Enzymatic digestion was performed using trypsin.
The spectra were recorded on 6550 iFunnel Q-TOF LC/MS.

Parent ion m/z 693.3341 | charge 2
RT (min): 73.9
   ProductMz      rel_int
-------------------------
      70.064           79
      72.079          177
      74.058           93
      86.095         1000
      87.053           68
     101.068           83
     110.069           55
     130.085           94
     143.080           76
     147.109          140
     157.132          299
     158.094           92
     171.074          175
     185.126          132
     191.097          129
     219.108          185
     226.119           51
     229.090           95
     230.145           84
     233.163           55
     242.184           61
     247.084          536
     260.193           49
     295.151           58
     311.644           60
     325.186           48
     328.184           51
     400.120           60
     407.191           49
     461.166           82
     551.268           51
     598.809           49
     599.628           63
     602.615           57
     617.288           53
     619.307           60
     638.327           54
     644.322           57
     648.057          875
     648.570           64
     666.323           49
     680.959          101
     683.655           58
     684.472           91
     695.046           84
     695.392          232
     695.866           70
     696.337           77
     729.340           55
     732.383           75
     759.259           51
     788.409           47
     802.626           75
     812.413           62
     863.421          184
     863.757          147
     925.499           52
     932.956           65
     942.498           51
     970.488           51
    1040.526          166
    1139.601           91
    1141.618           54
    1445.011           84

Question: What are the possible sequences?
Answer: DMVDLFFEEIK (prob. 0.99)

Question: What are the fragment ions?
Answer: immonium V = 72.079, immonium L/I = 86.095, y1-NH3 = 130.085, y1 = 147.109, y2-H2O = 242.184, y2 = 260.193, internal VDL = 328.184, b4 = 461.166, y6 = 812.413, y7 = 925.499, y8 = 1040.526, y9 = 1139.601

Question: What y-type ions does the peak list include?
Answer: y1, y2, y6, y7, y8 and y9.

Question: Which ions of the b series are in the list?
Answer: b4.

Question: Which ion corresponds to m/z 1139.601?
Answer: For m/z 1139.601, the assignment is y9: the last 9 residues (VDLFFEEIK), charge 1+.